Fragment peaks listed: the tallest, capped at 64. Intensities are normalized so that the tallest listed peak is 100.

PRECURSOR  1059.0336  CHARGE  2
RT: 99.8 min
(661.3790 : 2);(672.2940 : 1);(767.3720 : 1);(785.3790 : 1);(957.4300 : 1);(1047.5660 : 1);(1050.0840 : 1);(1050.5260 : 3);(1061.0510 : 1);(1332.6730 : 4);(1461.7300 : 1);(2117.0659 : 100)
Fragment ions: 661.38 [y(6)+], 1047.57 [y(10)+], 1461.73 [y(14)+], 785.38 [b(7)+], 957.43 [b(9)+ +GD], 767.37 [b(7)-H2O+], 1050.53 [p-NH3++], 2117.07 [p+]
ID: LDGAWLEGDLSLADKDVTAK
Confidence: high
Error: -7.6 ppm; Intensity explained: 94%; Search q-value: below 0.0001; Species: Homo sapiens; Measured neutral mass: 2116.053 Da; Order taken from the database: L1-L6, G8-D9, S11-D14, K15-K20

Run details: In terms of species, the sample is from Homo sapiens. Experimental condition: material: esophageal biopsy. Proteins were proteolysed with trypsin. Instrument used: timsTOF Pro 2.